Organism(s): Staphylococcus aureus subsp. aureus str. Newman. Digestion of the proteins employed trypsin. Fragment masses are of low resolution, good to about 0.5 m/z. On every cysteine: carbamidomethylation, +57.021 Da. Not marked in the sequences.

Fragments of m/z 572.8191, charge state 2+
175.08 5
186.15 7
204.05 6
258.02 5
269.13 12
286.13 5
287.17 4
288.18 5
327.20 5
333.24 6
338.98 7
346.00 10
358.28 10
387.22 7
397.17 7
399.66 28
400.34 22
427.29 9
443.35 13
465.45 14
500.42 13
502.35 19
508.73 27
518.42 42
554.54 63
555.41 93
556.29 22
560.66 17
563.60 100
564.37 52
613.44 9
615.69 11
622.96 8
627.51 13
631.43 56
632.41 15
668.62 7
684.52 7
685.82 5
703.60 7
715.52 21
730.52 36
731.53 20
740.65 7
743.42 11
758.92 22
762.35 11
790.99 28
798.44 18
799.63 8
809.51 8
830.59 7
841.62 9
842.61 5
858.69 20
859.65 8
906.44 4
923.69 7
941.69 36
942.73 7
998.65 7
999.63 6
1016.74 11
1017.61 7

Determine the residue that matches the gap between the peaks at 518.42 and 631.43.
The gap is 113.01, which matches leucine or isoleucine (L/I), residue mass 113.08.

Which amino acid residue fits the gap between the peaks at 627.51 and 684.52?
Subtraction gives 57.01, which matches the residue mass of glycine (G) (57.02).

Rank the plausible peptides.
GASAQVLGKEGK [near certain]

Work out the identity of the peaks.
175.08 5 ?
186.15 7 y2-18
204.05 6 ?
258.02 5 ?
269.13 12 b4-18
286.13 5 ?
287.17 4 ?
288.18 5 ?
327.20 5 ?
333.24 6 y3
338.98 7 ?
346.00 10 ?
358.28 10 ?
387.22 7 a5
397.17 7 b5-18
399.66 28 ?
400.34 22 ?
427.29 9 ?
443.35 13 y4-18
465.45 14 y9^2
500.42 13 ?
502.35 19 ?
508.73 27 ?
518.42 42 y5
554.54 63 ?
555.41 93 ?
556.29 22 ?
560.66 17 ?
563.60 100 parent-18^2
564.37 52 ?
613.44 9 y6-18
615.69 11 ?
622.96 8 ?
627.51 13 b7
631.43 56 y6
632.41 15 y6 13C
668.62 7 ?
684.52 7 b8
685.82 5 ?
703.60 7 ?
715.52 21 ?
730.52 36 y7
731.53 20 y7 13C
740.65 7 ?
743.42 11 ?
758.92 22 ?
762.35 11 ?
790.99 28 ?
798.44 18 ?
799.63 8 ?
809.51 8 ?
830.59 7 ?
841.62 9 y8-17
842.61 5 y8-17 13C
858.69 20 y8
859.65 8 y8 13C
906.44 4 ?
923.69 7 b10-18
941.69 36 b10
942.73 7 b10 13C
998.65 7 ?
999.63 6 ?
1016.74 11 y10
1017.61 7 y10 13C

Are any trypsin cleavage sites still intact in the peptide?
1 altogether: after K9.

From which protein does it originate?
Large ribosomal subunit protein uL2 (rplB, A6QJ89), residues 159 to 170.